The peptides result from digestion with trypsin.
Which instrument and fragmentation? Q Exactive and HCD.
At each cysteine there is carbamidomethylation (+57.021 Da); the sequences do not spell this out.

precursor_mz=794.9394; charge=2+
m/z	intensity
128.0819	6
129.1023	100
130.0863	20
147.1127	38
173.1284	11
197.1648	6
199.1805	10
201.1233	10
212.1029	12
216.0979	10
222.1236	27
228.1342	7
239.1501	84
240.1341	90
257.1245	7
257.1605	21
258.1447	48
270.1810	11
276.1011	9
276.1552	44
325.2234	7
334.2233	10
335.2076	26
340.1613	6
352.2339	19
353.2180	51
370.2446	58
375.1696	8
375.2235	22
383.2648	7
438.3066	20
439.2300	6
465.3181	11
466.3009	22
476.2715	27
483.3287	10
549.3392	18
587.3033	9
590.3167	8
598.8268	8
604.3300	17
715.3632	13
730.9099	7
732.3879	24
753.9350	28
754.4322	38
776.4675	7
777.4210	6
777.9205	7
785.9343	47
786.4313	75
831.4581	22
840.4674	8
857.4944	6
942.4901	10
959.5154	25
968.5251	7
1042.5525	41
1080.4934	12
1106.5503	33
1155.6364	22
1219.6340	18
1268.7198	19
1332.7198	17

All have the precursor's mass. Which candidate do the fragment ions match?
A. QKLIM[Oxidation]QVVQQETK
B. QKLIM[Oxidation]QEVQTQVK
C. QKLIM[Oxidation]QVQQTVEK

QKLIM[Oxidation]QVQQTVEK, listed as C. How many b and y ions does each candidate match? 12 for A, 10 for B and 16 for C.

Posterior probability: 99%
Assigned peaks:
y1: 147.11
y2: 276.16
y3: 375.22
y4: 476.27
y5: 604.33
y6: 732.39
y7: 831.46
y8: 959.52
y9: 1106.55
y10: 1219.63
y11: 1332.72
y12++: 730.91
b2: 257.16
b3: 370.24
b4: 483.33
b7: 857.49
y1-H2O: 129.10
y1-NH3: 130.09
y2-H2O: 258.14
y5-NH3: 587.30
y6-NH3: 715.36
y8-NH3: 942.49
y9-CH4SO: 1042.55
y10-CH4SO: 1155.64
y11-CH4SO: 1268.72
b2-H2O: 239.15
b2-NH3: 240.13
b3-H2O: 352.23
b3-NH3: 353.22
b4-H2O: 465.32
b4-NH3: 466.30
b7-NH3: 840.47
b8-NH3: 968.53
b10-H2O++: 598.83
parent-H2O++: 785.93
parent-NH3++: 786.43
internal TV-CO: 173.13
internal TV: 201.12
internal QV: 228.13
internal QQ: 257.12
internal M[Oxidation]Q: 276.10
internal M[Oxidation]QV: 375.17